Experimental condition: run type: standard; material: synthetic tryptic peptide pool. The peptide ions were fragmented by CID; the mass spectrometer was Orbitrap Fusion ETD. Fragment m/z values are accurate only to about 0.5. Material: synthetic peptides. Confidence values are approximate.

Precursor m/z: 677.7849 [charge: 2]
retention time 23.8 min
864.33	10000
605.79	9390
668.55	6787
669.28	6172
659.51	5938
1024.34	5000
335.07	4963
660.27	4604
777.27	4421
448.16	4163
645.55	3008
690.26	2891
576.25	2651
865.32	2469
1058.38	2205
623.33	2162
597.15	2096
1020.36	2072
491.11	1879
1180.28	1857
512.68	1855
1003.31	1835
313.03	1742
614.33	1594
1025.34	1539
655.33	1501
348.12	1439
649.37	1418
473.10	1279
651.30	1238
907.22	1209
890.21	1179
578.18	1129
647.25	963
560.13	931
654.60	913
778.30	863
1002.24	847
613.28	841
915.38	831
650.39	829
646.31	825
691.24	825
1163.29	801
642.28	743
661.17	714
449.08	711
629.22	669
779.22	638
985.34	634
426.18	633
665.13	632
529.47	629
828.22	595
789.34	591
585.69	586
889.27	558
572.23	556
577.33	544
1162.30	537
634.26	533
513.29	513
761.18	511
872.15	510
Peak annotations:
| m/z | ion |
|---|---|
| 335.07 | y2 |
| 448.16 | y3 |
| 576.25 | y4 |
| 690.26 | y5 |
| 777.27 | y6 |
| 864.33 | y7 |
| 1024.34 | y8 |
| 512.68 | y8++ |
| 605.79 | y9++ |
| 649.37 | y10++ |
| 491.11 | b4 |
| 578.18 | b5 |
| 665.13 | b6 |
| 779.22 | b7 |
| 907.22 | b8 |
| 1020.36 | b9 |
| 1180.28 | b10 |
| 313.03 | b3-H2O |
| 473.10 | b4-H2O |
| 560.13 | b5-H2O |
| 647.25 | b6-H2O |
| 761.18 | b7-H2O |
| 889.27 | b8-H2O |
| 890.21 | b8-NH3 |
| 1003.31 | b9-NH3 |
| 1162.30 | b10-H2O |
| 1163.29 | b10-NH3 |
| 668.55 | precursor-H2O++ |
| 449.08 | y3 13C |
| 577.33 | y4 13C |
| 691.24 | y5 13C |
| 778.30 | y6 13C |
| 865.32 | y7 13C |
| 1025.34 | y8 13C |
Putative peptide: GSWC[Carbamidomethyl]SSNQLC[Carbamidomethyl]R 0.99
Molecular formula: C53H83N19O19S2 | Matched intensity: 64% | Bonds covered: 10 of 10 | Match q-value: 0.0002 | Observed mass: 1353.555 Da | Order taken from the database: none